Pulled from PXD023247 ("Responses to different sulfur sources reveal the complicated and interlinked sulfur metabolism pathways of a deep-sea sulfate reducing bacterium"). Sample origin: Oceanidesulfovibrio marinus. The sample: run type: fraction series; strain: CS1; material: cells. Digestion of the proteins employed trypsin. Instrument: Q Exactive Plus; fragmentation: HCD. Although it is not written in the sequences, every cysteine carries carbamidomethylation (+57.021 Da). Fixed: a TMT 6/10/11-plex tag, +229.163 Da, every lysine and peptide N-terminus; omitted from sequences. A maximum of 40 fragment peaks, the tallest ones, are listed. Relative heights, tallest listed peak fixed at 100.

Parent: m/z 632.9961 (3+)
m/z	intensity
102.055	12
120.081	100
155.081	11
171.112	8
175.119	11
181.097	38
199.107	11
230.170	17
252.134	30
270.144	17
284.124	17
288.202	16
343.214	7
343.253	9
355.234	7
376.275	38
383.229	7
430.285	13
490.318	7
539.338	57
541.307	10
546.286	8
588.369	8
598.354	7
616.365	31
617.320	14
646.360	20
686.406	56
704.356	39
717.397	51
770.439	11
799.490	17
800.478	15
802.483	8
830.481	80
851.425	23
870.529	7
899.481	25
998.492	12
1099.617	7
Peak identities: 175.119 [y1 +R], 288.202 [y2 +I], 546.286 [y4 +EE], 617.320 [y5 +A], 704.356 [y6 +S], 851.425 [y7 +F], 998.492 [y8 +F], 343.253 [b1 +I], 430.285 [b2 +S], 616.365 [b3 +W], 770.439 [b5 +PG], 899.481 [b6 +E], 598.354 [b3-H2O], 588.369 [a3], 284.124 [internal PGE], 102.055 [Imm-E], 120.081 [Imm-F], 230.170 [intact tag]
Assignment: ISWPGEFFSAEEIR - almost certain
Theoretical neutral mass: 1895.9621 Da | Explained intensity: 42% | Backbone bonds with an ion: 11 of 13 | Precursor neutral mass: 1895.966 Da | Order not shown by the fragments: P4-G5
Probably mixed in: TLSDALPTAIFYK, 3+, precursor 633.38. Ions: 376.275 [y1], 539.338 [y2], 646.360 [b4], 686.406 [y3], 717.397 [b5], 799.490 [y4], 830.481 [b6], 870.529 [y5], 1099.617 [b9]